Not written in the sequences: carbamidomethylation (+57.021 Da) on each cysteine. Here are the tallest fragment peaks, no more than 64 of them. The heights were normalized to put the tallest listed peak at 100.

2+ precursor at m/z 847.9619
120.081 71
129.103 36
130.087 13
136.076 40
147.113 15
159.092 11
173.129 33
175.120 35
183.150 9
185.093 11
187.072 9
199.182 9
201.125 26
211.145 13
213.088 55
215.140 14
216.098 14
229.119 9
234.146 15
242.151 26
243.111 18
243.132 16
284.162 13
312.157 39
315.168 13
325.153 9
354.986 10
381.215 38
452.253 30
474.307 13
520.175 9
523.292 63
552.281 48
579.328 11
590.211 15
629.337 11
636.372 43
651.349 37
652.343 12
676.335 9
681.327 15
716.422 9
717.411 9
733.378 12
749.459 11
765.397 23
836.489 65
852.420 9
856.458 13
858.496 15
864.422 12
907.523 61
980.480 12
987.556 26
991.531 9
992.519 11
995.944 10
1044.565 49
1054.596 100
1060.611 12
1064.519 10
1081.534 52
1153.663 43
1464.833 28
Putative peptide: QTPDVVFASILAAFSK picked at isotope +1 (0.80); Q(deam)TPDVVFASILAAFSK (0.10)
Protein: Adenylate kinase 2, mitochondrial (AK2, P54819); Residues: 214-229; Organism: Homo sapiens; Observed mass: 1693.909 Da (M+1 peak)
Peak labels for the leading candidate:
147.11 → y1
234.15 → y2
381.22 → y3
452.25 → y4
523.29 → y5
636.37 → y6
749.46 → y7
836.49 → y8
907.52 → y9
1054.60 → y10
1153.66 → y11
1464.83 → y14
129.10 → y1-H2O
130.09 → y1-NH3
213.09 → b2-NH3
173.13 → int(SI-CO)
201.13 → int(SI)
312.16 → int(PDV)
120.08 → immonium F

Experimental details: The sample originates from Homo sapiens. The fragmentation method was HCD.